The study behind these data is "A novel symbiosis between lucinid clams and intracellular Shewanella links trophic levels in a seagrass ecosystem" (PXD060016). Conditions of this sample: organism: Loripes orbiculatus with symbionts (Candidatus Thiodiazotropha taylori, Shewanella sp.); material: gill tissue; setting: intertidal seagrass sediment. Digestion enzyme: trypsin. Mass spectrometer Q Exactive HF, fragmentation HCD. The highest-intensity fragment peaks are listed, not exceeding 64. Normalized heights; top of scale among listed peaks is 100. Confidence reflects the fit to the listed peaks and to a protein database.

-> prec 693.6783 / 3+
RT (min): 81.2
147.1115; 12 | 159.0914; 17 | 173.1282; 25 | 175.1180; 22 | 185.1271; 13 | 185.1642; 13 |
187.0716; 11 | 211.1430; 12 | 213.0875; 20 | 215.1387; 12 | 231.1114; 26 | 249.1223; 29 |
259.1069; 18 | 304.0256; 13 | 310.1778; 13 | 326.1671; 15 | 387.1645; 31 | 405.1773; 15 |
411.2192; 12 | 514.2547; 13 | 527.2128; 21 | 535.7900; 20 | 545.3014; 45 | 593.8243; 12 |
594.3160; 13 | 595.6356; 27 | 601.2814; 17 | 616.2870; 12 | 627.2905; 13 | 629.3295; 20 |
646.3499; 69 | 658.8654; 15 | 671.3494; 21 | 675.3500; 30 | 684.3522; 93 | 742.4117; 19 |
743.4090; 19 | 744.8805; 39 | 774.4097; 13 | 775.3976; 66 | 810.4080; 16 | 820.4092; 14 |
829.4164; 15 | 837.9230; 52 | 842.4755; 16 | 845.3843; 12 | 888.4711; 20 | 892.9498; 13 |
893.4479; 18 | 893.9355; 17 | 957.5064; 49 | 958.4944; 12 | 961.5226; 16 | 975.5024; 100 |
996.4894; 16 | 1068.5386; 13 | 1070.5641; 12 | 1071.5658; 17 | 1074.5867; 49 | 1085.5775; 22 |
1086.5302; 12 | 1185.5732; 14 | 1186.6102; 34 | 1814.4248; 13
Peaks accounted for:
ion	m/z
y1 +R	175.1180
y5	545.3014
y6 +T	646.3499
y7 +E	775.3976
y8 +I	888.4711
y9 +S	975.5024
y10 +V	1074.5867
y12^2+ +NK	658.8654
y14^2+ +GD	744.8805
y15^2+ +W	837.9230
b3 +EFQ	405.1773
y6-17	629.3295
y9-18	957.5064
y9-17	958.4944
y15-17^2+	829.4164
y16-18^2+	892.9498
y16-17^2+	893.4479
b2-18	259.1069
b3-18	387.1645
a2	249.1223
int(IA)	185.1271
int(GE)	187.0716
Imm-W	159.0914
Leading candidate: EFQWGDNKVSIETGEIAR 99%
Modifications: none
Chemical formula: C91H139N25O31
Monoisotopic mass: 2078.0069 Da
Share of listed intensity explained: 49%
Bond coverage: 10 of 17
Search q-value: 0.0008
Protein match: Polyribonucleotide nucleotidyltransferase (pnp, A0A9E4NM29)
Position in protein: 7-24
Order not fixed by the main ion series: E1-Q3, G5-D6, N7-K8, G14-A17